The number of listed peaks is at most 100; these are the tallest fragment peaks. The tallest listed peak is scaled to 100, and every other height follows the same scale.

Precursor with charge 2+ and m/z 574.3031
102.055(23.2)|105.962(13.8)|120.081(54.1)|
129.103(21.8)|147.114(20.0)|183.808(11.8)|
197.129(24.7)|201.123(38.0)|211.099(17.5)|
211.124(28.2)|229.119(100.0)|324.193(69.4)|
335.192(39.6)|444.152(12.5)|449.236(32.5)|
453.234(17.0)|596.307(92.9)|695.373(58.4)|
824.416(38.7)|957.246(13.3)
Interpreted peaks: y1 +K (147.11), y3 +ST (335.19), y4 +N (449.24), y5 +F (596.31), y6 +V (695.37), y7 +E (824.42), b3 +[Gln->pyro-Glu]-QIV (324.19), b4 +E (453.23), y1-18 (129.10), a2 (197.13), int(VE-28) (201.12), int(VE) (229.12), immonium E (102.06), immonium F (120.08)
Proposed peptides:
1. [Gln->pyro-Glu]-QIVEVFNSTK | very strong
Mods: cyclisation to pyroglutamate on the N-terminus | Elemental formula: C52H82N12O17 | Matched intensity: 87% | Backbone bonds with an ion: 6 of 9 | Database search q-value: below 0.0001 | Protein match: Surfactin synthase subunit 2 (srfAB, Q04747) | Residues: 449-458 | Taxon: Bacillus subtilis

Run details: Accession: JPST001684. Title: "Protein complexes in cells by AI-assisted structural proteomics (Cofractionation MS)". The sample under study is from Bacillus subtilis subsp. subtilis str. 168. Protease for the digest: trypsin. Instrument = Q Exactive.